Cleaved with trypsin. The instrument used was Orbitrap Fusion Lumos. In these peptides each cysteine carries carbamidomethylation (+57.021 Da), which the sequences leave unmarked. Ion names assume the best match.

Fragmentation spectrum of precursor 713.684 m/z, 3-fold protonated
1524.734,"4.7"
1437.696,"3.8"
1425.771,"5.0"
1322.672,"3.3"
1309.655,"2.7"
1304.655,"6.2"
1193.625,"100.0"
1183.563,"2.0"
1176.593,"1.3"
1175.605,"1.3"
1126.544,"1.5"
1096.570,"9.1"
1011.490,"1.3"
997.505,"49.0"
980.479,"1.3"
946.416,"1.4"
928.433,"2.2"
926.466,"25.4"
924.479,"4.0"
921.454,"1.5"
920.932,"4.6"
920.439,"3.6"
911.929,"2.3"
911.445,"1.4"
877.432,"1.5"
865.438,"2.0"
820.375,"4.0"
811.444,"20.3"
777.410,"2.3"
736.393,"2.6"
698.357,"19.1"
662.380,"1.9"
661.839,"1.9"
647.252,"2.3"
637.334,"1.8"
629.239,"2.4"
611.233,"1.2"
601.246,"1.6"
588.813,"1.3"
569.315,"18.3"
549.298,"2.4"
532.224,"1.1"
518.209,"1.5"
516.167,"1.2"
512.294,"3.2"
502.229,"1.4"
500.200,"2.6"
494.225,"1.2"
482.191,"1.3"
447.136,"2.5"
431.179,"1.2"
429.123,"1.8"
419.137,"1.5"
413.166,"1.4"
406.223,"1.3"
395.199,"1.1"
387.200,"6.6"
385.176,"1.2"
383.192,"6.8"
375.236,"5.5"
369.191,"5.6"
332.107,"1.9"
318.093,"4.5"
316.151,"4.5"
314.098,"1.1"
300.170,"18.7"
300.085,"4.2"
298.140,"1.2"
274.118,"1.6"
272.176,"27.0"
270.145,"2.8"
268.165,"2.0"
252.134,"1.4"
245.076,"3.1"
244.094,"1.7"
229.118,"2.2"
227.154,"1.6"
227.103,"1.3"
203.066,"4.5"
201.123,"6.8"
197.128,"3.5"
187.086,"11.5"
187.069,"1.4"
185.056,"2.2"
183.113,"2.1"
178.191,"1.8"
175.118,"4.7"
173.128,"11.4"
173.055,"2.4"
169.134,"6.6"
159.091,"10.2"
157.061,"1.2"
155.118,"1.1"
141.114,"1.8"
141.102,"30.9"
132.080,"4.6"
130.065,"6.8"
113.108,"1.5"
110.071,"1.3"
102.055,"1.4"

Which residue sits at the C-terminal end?
Arginine, i.e. R.

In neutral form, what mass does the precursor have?
2138.030 Da, where the mass equals 3 times (m/z − 1.00728).

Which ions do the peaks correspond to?
102.055 = imm(E) | 110.071 = imm(H) | 159.091 = imm(W) | 169.134 = int PV-CO | 173.128 = int SL-CO | 175.118 = y1 | 183.113 = int SL-H2O | 185.056 = int DS-H2O | 197.128 = int PV | 201.123 = int SL | 203.066 = int DS | 227.103 = int EP | 229.118 = int LD | 245.076 = int DE | 268.165 = int PVA | 272.176 = a2 | 274.118 = int WS | 298.140 = int SLD-H2O | 300.085 = int DSD-H2O | 300.170 = b2 | 314.098 = int SDE-H2O | 316.151 = int SLD | 318.093 = int DSD | 332.107 = int SDE | 369.191 = b3-H2O | 375.236 = y3 | 383.192 = int PVAD | 387.200 = b3 | 406.223 = y7^2+ | 431.179 = int LDSD | 447.136 = int DSDE | 502.229 = int WSLD | 512.294 = y4 | 569.315 = y5 | 661.839 = y12^2+ | 698.357 = y6 | 811.444 = y7 | 820.375 = y15^2+ | 911.929 = y17-NH3^2+ | 920.439 = y17^2+ | 926.466 = y8 | 946.416 = b8 | 980.479 = y9-NH3 | 997.505 = y9 | 1096.570 = y10 | 1175.605 = y11-H2O | 1176.593 = y11-NH3 | 1193.625 = y11 | 1304.655 = y12-H2O | 1322.672 = y12 | 1437.696 = y13 | 1524.734 = y14

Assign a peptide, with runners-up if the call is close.
LWSLDSDEPVADIEGHTVR
Est. probability: 99%

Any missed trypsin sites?
Zero missed sites.